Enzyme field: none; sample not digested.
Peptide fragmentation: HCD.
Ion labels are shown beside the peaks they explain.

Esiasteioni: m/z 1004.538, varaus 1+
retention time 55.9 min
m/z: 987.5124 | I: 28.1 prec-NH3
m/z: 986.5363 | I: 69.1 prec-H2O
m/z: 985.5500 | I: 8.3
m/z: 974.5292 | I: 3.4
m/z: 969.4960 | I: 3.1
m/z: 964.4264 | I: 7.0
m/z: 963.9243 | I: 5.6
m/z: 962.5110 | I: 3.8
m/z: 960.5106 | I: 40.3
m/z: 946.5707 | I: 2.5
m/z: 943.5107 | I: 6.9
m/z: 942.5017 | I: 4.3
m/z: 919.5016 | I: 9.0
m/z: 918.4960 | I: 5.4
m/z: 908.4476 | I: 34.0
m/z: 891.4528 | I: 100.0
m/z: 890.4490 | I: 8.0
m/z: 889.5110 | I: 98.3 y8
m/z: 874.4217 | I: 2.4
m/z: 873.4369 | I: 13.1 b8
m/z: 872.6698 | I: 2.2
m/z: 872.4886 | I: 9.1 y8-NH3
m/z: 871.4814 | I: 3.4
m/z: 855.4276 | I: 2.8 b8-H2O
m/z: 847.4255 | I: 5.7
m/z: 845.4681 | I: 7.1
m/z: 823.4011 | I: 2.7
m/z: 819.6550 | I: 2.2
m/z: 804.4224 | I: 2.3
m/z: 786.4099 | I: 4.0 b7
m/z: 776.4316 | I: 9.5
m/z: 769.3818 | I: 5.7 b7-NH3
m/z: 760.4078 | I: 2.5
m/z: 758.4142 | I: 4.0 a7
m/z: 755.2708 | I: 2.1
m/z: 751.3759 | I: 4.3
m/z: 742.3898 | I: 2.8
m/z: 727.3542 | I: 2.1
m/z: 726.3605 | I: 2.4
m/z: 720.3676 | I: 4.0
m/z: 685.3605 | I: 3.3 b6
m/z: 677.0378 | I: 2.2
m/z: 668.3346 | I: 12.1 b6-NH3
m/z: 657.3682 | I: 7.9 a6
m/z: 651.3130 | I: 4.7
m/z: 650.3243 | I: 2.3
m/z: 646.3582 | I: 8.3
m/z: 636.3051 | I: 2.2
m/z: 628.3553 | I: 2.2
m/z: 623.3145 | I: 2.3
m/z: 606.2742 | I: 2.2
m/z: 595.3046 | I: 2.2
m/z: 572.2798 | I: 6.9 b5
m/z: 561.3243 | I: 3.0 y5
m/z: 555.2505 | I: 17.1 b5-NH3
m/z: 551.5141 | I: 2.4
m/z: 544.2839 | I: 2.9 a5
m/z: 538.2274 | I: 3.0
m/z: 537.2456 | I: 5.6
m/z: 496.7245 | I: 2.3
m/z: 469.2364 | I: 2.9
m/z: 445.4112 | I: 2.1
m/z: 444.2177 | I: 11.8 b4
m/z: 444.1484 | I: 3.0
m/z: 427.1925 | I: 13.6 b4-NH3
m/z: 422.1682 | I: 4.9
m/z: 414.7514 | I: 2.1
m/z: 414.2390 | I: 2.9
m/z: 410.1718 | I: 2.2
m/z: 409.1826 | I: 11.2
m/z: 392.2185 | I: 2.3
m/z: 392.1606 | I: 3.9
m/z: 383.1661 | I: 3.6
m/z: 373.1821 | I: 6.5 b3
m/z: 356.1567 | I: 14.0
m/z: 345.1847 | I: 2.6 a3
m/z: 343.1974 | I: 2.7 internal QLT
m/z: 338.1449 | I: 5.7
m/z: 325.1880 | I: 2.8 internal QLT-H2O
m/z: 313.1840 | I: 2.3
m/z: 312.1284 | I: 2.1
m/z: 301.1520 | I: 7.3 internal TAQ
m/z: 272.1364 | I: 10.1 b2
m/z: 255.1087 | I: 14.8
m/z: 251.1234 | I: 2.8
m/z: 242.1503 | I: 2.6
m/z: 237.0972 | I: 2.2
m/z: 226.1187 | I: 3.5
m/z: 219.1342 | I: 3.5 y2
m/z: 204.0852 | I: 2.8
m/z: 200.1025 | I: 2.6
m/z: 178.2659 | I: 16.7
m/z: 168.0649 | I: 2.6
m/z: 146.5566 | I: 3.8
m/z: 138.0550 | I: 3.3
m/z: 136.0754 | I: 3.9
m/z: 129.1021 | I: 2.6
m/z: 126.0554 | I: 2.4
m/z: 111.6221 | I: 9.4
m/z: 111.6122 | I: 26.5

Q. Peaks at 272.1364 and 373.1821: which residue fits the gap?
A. Gap of 101.0457 observed, consistent with residue mass 101.0477 for threonine (T).

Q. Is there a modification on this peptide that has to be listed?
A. No, none.

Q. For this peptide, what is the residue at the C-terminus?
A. Leucine or isoleucine (L/I).

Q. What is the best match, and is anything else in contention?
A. DRTAQLTSL, firm

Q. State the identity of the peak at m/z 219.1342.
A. m/z 219.1342 represents y2, namely the last 2 residues (SL), charge 1+.

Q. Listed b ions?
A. b2, b3, b4, b5, b6, b7 and b8.

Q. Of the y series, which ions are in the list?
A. y2, y5 and y8.